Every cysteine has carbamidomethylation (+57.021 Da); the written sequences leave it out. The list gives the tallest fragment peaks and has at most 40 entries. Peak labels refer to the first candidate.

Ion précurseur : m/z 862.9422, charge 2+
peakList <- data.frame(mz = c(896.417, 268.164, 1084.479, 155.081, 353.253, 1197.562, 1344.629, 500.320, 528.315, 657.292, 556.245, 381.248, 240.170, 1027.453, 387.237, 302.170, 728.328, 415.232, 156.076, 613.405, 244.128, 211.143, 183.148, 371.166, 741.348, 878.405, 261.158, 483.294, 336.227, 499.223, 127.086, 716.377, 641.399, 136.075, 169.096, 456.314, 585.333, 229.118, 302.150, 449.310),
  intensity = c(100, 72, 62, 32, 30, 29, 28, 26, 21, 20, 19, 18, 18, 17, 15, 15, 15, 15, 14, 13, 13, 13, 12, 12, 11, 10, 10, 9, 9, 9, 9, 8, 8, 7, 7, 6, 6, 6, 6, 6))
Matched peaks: 156.076 [y1 +H] | 371.166 [y4 +SGA] | 499.223 [y6 +GA] | 556.245 [y7 +G] | 657.292 [y8 +T] | 728.328 [y9 +A] | 896.417 [y11 +PA] | 1027.453 [y12 +M] | 1084.479 [y13 +G] | 1197.562 [y14 +I] | 1344.629 [y15 +F] | 155.081 [b2 +GP] | 268.164 [b3 +L] | 381.248 [b4 +I] | 528.315 [b5 +F] | 641.399 [b6 +I] | 878.405 [y11-H2O] | 127.086 [a2] | 240.170 [a3] | 353.253 [a4] | 500.320 [a5] | 613.405 [a6] | 169.096 [int. PA] | 183.148 [int. PL-CO] | 211.143 [int. PL] | 244.128 [int. AAT] | 261.158 [int. IF] | 302.150 [int. IGM]
Proposed peptide: GPLIFIGMPAATGGASGAH - almost certain, 99%
Mods: none; Elemental formula: C77H121N21O22S; Precursor mass error: -1.0 ppm; Explained intensity: 85%; Bond coverage: 13 of 18; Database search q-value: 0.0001; From protein: chitinase (LOC116307000, A0A6P8J0J2); Neutral mass: 1723.870 Da; Residues the ladder does not order: G1-P2, P9-A10, G14-A15, S16-A18

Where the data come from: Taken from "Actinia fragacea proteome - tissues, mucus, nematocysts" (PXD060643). The origin of the sample is Actinia fragacea. Recorded for this sample: extract: SDT buffer protein extract, trypsin digest. The proteins had been digested by trypsin. Peptides were fragmented with HCD and the spectra were recorded on Q Exactive HF.